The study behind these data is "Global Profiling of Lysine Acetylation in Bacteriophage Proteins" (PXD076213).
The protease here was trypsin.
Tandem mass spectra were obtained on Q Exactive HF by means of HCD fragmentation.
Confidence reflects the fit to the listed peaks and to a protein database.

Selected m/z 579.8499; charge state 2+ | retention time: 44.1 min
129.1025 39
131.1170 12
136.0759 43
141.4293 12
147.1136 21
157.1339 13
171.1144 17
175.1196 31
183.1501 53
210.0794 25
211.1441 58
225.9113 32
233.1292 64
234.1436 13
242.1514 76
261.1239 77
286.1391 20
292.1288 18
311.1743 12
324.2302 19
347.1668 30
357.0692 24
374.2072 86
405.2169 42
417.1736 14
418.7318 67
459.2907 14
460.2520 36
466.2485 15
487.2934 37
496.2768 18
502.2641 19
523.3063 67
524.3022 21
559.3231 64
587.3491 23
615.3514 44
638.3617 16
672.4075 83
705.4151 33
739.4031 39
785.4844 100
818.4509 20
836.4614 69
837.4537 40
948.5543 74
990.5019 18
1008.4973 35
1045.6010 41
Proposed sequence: IPYLLVLGDR
How sure: 99%
Modifications: none | Intensity explained: 53% | Bonds covered: 8 of 9 | Order not fixed by the main ion series: G8-D9
Annotated peaks:
175.1196 → y1
347.1668 → y3
460.2520 → y4
559.3231 → y5
672.4075 → y6
785.4844 → y7
948.5543 → y8
1045.6010 → y9
523.3063 → y9²⁺
211.1441 → b2
374.2072 → b3
487.2934 → b4
183.1501 → a2
171.1144 → internal LG
233.1292 → internal PY-CO
261.1239 → internal PY
286.1391 → internal LGD
136.0759 → imm(Y)